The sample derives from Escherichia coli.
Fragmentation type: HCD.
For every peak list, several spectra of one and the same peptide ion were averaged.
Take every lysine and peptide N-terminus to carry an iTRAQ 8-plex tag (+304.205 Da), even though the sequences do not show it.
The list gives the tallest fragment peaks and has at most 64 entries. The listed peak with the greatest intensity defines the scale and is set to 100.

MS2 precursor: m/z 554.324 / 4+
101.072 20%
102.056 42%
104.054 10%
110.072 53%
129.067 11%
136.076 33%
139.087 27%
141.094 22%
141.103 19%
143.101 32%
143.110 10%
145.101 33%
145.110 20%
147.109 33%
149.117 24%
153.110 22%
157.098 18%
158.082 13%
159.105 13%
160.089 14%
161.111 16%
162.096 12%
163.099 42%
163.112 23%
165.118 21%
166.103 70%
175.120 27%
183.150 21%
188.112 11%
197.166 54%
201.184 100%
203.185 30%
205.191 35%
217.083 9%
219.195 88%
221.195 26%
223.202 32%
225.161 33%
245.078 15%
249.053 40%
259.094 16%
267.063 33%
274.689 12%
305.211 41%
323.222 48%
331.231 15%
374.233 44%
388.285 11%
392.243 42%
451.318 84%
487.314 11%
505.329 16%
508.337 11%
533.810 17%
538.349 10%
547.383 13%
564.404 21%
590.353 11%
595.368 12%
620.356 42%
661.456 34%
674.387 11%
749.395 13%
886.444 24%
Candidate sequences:
* SIDEQEDKPLK, probability 99%
Mods: only the fixed ones; Molecular formula: C76[13C]21H164N23[15N]3O31; Share of listed intensity explained: 22%; Bond coverage: 8 of 10; From protein: tRNA sulfurtransferase (thiI, P77718); Stretches of unproven order: Q5-D7
Fragment annotation:
101.072 20% "imm(Q)"
102.056 42% "imm(E)"
104.054 10% "n/a"
110.072 53% "n/a"
129.067 11% "n/a"
136.076 33% "n/a"
139.087 27% "n/a"
141.094 22% "n/a"
141.103 19% "n/a"
143.101 32% "n/a"
143.110 10% "n/a"
145.101 33% "n/a"
145.110 20% "n/a"
147.109 33% "n/a"
149.117 24% "n/a"
153.110 22% "n/a"
157.098 18% "n/a"
158.082 13% "n/a"
159.105 13% "n/a"
160.089 14% "n/a"
161.111 16% "n/a"
162.096 12% "n/a"
163.099 42% "n/a"
163.112 23% "n/a"
165.118 21% "n/a"
166.103 70% "n/a"
175.120 27% "n/a"
183.150 21% "n/a"
188.112 11% "n/a"
197.166 54% "n/a"
201.184 100% "n/a"
203.185 30% "n/a"
205.191 35% "n/a"
217.083 9% "n/a"
219.195 88% "n/a"
221.195 26% "n/a"
223.202 32% "n/a"
225.161 33% "n/a"
245.078 15% "n/a"
249.053 40% "n/a"
259.094 16% "n/a"
267.063 33% "n/a"
274.689 12% "n/a"
305.211 41% "intact tag"
323.222 48% "n/a"
331.231 15% "y3(2+)"
374.233 44% "n/a"
388.285 11% "n/a"
392.243 42% "b1"
451.318 84% "y1"
487.314 11% "b2-18"
505.329 16% "b2"
508.337 11% "n/a"
533.810 17% "n/a"
538.349 10% "n/a"
547.383 13% "y4(2+)"
564.404 21% "y2"
590.353 11% "n/a"
595.368 12% "n/a"
620.356 42% "b3"
661.456 34% "y3"
674.387 11% "n/a"
749.395 13% "b4"
886.444 24% "n/a"